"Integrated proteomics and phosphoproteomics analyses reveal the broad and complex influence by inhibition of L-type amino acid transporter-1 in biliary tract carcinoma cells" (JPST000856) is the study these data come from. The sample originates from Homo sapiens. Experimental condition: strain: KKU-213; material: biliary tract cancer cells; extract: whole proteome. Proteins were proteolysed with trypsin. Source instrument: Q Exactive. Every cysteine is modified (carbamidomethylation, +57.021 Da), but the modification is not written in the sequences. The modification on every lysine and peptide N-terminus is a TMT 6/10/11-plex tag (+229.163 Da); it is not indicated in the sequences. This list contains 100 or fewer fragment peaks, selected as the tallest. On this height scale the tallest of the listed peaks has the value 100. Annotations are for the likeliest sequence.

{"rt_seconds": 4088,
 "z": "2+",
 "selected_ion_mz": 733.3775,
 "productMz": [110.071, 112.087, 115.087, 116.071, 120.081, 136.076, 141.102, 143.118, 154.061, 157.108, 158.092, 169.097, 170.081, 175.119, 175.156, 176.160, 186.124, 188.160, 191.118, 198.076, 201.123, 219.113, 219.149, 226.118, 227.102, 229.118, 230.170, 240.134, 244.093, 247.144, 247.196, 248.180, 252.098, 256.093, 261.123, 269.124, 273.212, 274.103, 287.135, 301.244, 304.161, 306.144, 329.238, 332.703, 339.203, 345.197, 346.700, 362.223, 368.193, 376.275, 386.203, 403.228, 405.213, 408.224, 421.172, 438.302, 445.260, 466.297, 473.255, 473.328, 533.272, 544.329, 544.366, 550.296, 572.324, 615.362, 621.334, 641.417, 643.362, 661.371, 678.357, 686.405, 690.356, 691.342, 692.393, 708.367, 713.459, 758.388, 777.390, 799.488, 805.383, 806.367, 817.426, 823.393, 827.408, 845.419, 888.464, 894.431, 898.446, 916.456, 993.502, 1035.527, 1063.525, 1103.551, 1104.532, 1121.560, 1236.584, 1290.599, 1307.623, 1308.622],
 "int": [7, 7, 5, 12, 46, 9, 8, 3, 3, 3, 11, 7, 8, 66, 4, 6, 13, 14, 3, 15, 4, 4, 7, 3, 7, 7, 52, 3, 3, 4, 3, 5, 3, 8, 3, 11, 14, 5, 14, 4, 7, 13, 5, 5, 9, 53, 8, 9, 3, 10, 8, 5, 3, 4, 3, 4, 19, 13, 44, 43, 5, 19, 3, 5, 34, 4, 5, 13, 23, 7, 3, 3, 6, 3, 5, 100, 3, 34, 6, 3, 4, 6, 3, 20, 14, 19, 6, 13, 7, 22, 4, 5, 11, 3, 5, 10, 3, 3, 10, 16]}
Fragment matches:
imm(R-NH3): 112.09
imm(F): 120.08
y1-H2O: 157.11
y1-NH3: 158.09
y1: 175.12
int. AF-CO: 191.12
int. VE-CO: 201.12
int. AF: 219.11
int. FV-CO: 219.15
int. VE: 229.12
intact tag: 230.17
int. FV: 247.14
int. AN(deam)S-H2O: 256.09
int. AN(deam)S: 274.10
y2-NH3: 287.14
y2: 304.16
int. SAF: 306.14
b1: 345.20
y3-NH3: 386.20
y3: 403.23
int. SAFV: 405.21
int. N(deam)SAF: 421.17
a2: 445.26
b2: 473.26
y4-NH3: 533.27
a3: 544.33
y4: 550.30
b3: 572.32
a4: 615.36
y5: 621.33
b4: 643.36
y6-H2O: 690.36
y6-NH3: 691.34
y6: 708.37
b5: 758.39
y7-H2O: 805.38
y7-NH3: 806.37
a6: 817.43
y7: 823.39
b6-H2O: 827.41
b6: 845.42
a7: 888.46
y8: 894.43
b7-H2O: 898.45
b7: 916.46
y9: 993.50
a8: 1035.53
b8: 1063.53
y10-H2O: 1103.55
y10-NH3: 1104.53
y10: 1121.56
Best candidate: DQVAN(deam)SAFVER
Confidence: 99%
PTMs: deamidation on N5 | Mass error: -0.5 ppm | Cleavages seen: 10 of 10 | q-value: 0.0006 | From protein: Heat shock protein HSP 90-alpha (HSP90AA1, P07900) | Species: Homo sapiens | Neutral mass: 1464.740 Da